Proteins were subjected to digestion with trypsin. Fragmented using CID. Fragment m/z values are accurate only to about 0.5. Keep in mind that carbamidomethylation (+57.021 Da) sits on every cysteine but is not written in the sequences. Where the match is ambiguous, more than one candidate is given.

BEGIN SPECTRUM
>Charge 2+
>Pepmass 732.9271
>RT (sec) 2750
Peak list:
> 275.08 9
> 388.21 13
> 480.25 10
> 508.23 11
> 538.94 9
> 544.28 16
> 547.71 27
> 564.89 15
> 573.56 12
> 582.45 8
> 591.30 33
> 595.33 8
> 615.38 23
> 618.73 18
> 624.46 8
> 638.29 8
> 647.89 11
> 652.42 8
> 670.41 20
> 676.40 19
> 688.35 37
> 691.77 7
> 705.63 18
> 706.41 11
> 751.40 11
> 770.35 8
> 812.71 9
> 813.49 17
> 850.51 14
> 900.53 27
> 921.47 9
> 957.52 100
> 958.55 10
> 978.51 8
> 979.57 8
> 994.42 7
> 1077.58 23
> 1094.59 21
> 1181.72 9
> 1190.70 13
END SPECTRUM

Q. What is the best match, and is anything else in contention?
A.
- IGISHGSVVAGVIGAK [0.99]

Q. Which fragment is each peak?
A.
275.08 → y_3
388.21 → y_4
480.25 → a_5
508.23 → b_5
544.28 → y_6
547.71 → y_12²⁺
582.45 → y_13-H2O²⁺
591.30 → y_13²⁺
615.38 → y_7
647.89 → y_14²⁺
652.42 → b_7
676.40 → y_15²⁺
751.40 → b_8
813.49 → y_9
850.51 → b_9
900.53 → y_10
921.47 → b_10
957.52 → y_11
958.55 → y_11 13C
978.51 → b_11
1077.58 → b_12
1094.59 → y_12
1181.72 → y_13
1190.70 → b_13

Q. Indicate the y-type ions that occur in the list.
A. y3, y4, y6, y7, y9, y10, y11, y12, y13, y14 and y15.